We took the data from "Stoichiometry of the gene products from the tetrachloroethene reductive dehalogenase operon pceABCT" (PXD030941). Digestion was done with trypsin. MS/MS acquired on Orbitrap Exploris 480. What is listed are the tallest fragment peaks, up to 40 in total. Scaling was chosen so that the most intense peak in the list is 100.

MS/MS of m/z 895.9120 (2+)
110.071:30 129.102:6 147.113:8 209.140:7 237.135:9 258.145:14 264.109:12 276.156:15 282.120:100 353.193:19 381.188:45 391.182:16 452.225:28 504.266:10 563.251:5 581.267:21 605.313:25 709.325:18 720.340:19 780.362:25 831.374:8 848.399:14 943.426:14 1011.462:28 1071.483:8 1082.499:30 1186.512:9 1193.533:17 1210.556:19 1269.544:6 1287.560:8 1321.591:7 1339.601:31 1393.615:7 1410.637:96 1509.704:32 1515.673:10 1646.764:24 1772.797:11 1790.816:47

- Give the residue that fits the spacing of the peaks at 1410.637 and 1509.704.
  The residue mass of valine (V) is 99.068, which matches the gap of 99.067.

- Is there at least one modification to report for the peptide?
  Negative.

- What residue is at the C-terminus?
  Lysine, symbol K.

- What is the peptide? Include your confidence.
  SGHVAEQAYQDTLDEK
Confidence: very strong, 99%

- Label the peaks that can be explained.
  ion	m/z
immonium H	110.071
y1-H2O+	129.102
y1+	147.113
HV-CO internal	209.140
HV internal	237.135
y2-H2O+	258.145
b3-H2O+	264.109
y2+	276.156
b3+	282.120
a4+	353.193
b4+	381.188
y3+	391.182
b5+	452.225
y4+	504.266
b6-H2O+	563.251
b6+	581.267
y5+	605.313
b7+	709.325
y6+	720.340
b8+	780.362
y7-NH3+	831.374
y7+	848.399
b9+	943.426
y8+	1011.462
b10+	1071.483
y9+	1082.499
b11+	1186.512
y10-NH3+	1193.533
y10+	1210.556
b12-H2O+	1269.544
b12+	1287.560
y11-H2O+	1321.591
y11+	1339.601
y12-NH3+	1393.615
y12+	1410.637
y13+	1509.704
b14+	1515.673
y14+	1646.764
precursor+	1790.816

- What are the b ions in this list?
  b3, b4, b5, b6, b7, b8, b9, b10, b11, b12 and b14.

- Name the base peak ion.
  m/z: 282.120 | Ion: b3+ | Description: the first 3 residues (SGH), charge 1+